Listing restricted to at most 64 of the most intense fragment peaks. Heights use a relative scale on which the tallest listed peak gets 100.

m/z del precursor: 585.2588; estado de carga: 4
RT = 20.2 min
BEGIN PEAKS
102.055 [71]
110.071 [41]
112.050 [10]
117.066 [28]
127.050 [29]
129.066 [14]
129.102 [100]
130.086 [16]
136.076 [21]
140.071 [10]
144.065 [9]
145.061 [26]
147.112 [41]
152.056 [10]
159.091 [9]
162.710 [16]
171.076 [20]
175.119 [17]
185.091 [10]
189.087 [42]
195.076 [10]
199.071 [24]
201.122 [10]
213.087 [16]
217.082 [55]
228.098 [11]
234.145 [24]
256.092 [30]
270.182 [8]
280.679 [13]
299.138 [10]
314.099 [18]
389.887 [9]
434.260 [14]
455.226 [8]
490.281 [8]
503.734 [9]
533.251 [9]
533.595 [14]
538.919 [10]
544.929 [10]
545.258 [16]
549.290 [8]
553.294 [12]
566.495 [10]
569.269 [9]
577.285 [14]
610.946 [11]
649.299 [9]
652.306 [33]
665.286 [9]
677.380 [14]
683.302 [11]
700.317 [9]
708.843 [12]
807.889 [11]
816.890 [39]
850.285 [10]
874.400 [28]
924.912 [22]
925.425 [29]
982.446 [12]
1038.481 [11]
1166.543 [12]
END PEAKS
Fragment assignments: 147.112 y1 | 234.145 y2 | 434.260 y4 | 549.290 y5 | 677.380 y6 | 1166.543 y11 | 652.306 y12++ | 708.843 y13++ | 816.890 y15++ | 544.929 y15+++ | 874.400 y16++ | 924.912 y17++ | 982.446 y18++ | 145.061 b2 | 129.102 y1-H2O | 130.086 y1-NH3 | 807.889 y15-H2O++ | 127.050 b2-H2O | 256.092 b3-H2O | 117.066 a2 | 102.055 imm(E) | 110.071 imm(H)
Leading candidate: GSETDTDSEIHESASDKDSLSK 0.99
Calculated monoisotopic mass: 2337.0092 Da
Error: -1.3 ppm
Cleavages seen: 13 of 21
Source protein: Protein PRRC2C (PRRC2C, Q9Y520)

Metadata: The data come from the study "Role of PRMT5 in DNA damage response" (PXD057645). The sample material stems from Homo sapiens. Sample conditions: treatment: untreated. The proteins underwent trypsin digestion. For these measurements the instrument was Orbitrap Exploris 240 and fragmentation was done by HCD.